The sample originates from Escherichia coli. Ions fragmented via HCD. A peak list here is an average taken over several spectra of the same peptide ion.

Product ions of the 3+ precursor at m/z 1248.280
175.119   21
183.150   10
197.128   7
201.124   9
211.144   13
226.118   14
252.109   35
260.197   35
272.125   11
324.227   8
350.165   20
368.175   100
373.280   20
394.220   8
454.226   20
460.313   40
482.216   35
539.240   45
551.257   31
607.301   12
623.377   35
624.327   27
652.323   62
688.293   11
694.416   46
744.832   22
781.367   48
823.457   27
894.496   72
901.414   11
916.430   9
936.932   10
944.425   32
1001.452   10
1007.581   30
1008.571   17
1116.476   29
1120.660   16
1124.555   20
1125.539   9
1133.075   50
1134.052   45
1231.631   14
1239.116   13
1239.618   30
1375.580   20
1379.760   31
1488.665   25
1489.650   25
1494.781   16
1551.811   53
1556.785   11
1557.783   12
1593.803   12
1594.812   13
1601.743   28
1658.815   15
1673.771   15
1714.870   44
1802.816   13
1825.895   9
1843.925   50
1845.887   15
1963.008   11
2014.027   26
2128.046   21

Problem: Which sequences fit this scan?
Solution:
* YIGADGAGHYVKM[+15.9949]VHNGIEYGDMQLIAEAYSLLK, probability 0.98

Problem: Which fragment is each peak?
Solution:
260.197 → y2+
373.280 → y3+
460.313 → y4+
623.377 → y5+
694.416 → y6+
823.457 → y7+
894.496 → y8+
1007.581 → y9+
1120.660 → y10+
1379.760 → y12+
1494.781 → y13+
1551.811 → y14+
1714.870 → y15+
1843.925 → y16+
2014.027 → y18+
2128.046 → y19+
1133.075 → y20++
1825.895 → y16-H2O+
1124.555 → y20-NH3++
201.124 → int(SL)
252.109 → int(HN)
272.125 → int(AEA)
1008.571 → y9+ iso1

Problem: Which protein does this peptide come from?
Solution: 6-phosphogluconate dehydrogenase, decarboxylating (gnd, P00350), residues 172 to 205.

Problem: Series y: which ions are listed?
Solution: y2, y3, y4, y5, y6, y7, y8, y9, y10, y12, y13, y14, y15, y16, y18, y19 and y20.